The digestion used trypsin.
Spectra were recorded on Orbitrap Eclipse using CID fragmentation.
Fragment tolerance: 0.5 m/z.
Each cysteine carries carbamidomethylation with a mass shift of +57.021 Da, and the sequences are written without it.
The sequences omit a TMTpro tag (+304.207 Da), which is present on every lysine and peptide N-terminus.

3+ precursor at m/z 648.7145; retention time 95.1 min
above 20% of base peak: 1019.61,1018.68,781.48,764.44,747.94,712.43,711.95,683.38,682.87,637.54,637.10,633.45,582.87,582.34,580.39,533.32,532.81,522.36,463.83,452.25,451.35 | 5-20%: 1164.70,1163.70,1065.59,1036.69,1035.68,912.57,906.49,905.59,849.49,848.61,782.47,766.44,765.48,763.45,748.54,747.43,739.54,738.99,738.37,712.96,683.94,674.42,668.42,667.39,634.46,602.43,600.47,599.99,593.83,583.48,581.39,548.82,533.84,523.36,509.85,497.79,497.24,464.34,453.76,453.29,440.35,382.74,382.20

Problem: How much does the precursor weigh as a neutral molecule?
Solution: 1943.122 Da, from (m/z − 1.00728) × 3.

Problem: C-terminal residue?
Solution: K, that is, lysine.

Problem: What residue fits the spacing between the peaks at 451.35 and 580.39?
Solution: That is a gap of 129.04, so it matches glutamate (E) (residue mass 129.04).

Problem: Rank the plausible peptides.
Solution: IIAYLDAVNSEK
Reliability: near certain, 99%

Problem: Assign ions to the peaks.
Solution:
- y_1, 451.35
- y_1 isotope, 452.25
- b_6++, 497.79
- b_7++, 532.81
- y_2, 580.39
- y_2 isotope, 581.39
- b_8++, 582.34
- b_3, 602.43
- y_3, 667.39
- y_3 isotope, 668.42
- b_10++, 683.38
- b_11++ or b_4-H2O, 747.43
- y_4-H2O, 763.45
- y_4, 781.48
- y_4 isotope, 782.47
- b_8, 1163.70

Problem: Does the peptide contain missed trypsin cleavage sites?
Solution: It has none.

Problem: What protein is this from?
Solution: Cytochrome bc1 complex cytochrome c subunit (KY5_2135c, A0A291Q6P0), residues 212 to 223.

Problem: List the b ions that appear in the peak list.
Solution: b3, b6, b7, b8 and b10.

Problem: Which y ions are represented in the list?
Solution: y1, y2, y3 and y4.